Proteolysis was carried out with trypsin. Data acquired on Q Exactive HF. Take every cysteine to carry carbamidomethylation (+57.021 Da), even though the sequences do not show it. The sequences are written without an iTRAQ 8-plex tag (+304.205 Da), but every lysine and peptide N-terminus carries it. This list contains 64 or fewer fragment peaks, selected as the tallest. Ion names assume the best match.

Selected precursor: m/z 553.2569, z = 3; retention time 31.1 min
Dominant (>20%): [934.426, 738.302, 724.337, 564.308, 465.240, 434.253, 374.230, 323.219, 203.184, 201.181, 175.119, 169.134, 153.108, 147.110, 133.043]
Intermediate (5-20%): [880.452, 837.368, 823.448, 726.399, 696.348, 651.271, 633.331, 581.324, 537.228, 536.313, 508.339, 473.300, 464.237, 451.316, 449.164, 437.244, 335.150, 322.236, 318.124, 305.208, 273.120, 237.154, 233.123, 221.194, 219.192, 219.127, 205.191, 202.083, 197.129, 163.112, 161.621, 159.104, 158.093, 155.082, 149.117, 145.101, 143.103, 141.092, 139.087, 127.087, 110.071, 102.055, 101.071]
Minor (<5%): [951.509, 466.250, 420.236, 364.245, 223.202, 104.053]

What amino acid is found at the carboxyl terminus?
R = arginine.

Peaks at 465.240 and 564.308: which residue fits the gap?
Observed 99.068, residue mass 99.068, matched to valine (V).

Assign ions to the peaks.
104.053	M immonium
133.043	C(cam) immonium
158.093	y1-NH3
175.119	y1
273.120	internal SNA
318.124	y2-NH3
335.150	y2
437.244	a1
449.164	y3-NH3
465.240	b1
536.313	a2
537.228	y4
564.308	b2
651.271	y5
696.348	a3
724.337	b3
738.302	y6
837.368	y7
934.426	y8

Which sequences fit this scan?
* CVCPVSNAMCR	99%